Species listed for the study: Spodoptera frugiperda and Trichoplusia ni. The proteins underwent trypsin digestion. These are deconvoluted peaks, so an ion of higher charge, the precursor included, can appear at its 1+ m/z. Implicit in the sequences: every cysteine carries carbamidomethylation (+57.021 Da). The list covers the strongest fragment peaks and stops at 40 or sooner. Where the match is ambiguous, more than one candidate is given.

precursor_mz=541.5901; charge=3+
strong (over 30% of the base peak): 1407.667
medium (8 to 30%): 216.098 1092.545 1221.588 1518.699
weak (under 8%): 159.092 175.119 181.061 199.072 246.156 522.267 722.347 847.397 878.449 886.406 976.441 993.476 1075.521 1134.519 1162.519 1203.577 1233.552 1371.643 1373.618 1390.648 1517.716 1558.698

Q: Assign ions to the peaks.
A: y11 at 1407.667; y10 at 1221.588; y12-NH3 at 1518.699; y9 at 1092.545; b2 at 216.098; y2 at 246.156; y7 at 878.449; y8 at 993.476; y12-H2O at 1517.716; y8-NH3 at 976.441; y10-H2O at 1203.577; imm W at 159.092; y11-NH3 at 1390.648; y4 at 522.267; y6 at 722.347; y1 at 175.119; y9-NH3 at 1075.521; b2-NH3 at 199.072

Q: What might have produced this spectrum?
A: SQWEVDRAEFEAR
Estimated confidence: near certain, 99%

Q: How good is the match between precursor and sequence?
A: The error is 0.0 ppm relative to the theoretical m/z of 541.5901.

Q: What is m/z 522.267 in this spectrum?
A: The annotation at m/z 522.267 is y4, which stands for the last 4 residues (FEAR), charge 1+.